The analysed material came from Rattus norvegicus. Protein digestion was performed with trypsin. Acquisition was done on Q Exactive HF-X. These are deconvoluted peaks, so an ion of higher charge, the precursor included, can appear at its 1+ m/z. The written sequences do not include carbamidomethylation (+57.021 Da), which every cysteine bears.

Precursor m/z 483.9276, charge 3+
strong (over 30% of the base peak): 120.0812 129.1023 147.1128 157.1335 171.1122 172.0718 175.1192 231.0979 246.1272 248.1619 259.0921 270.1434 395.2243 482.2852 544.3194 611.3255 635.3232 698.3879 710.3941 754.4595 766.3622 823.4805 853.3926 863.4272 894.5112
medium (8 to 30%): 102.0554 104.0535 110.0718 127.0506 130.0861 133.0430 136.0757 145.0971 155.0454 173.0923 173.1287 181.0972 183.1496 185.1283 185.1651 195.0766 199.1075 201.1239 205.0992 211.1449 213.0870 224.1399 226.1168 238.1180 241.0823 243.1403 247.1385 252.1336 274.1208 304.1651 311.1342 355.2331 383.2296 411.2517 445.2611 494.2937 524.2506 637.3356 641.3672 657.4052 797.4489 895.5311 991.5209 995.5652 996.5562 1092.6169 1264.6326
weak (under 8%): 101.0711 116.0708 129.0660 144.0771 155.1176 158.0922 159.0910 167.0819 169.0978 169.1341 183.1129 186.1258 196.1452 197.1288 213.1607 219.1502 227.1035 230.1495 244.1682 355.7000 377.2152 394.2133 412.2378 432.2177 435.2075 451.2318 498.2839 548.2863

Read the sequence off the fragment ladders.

With a charge of 3+, the precursor at m/z 483.9276 amounts to 1448.761 Da as a neutral molecule.

y ions, from the C-terminus, starting at water plus a proton (19.018):
y1 175.1192: +156.1014 = R
y3 411.2517: +236.1325 = a gap that could be H + V
y4 482.2852: +71.0335 = A
y5 611.3255: +129.0403 = E
y6 710.3941: +99.0686 = V
y7 823.4805: +113.0864 = L/I
y8 894.5112: +71.0307 = A
y9 995.5652: +101.0540 = T
y10 1092.6169: +97.0517 = P
Step from the last y ion to MH+: 357.15 = a stretch that the mass alone does not identify

Combined: [gap 357.15]PTALVEA[gap 236.1325]R. These steps give only the mass of each gap. L is written for L/I.

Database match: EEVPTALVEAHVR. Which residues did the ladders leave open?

EEV accounts for the 357.15 gap (calc. 357.154).
HV accounts for the 236.1325 gap (calc. 236.127).
The whole peptide comes to 1448.762 Da, against 1448.761 measured.

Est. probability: 0.99
Assignments:
mz,ion
175.12,y(1)+
411.25,y(3)+
482.29,y(4)+
611.33,y(5)+
710.39,y(6)+
355.70,y(6)++
823.48,y(7)+
412.24,y(7)++
894.51,y(8)+
995.57,y(9)+
498.28,y(9)++
1092.62,y(10)+
259.09,b(2)+
158.09,y(1)-NH3+
394.21,y(3)-NH3+
241.08,b(2)-H2O+
102.06,a(1)+
231.10,a(2)+
252.13,internal-PTA-H2O
270.14,internal-PTA
383.23,internal-PTAL
110.07,imm H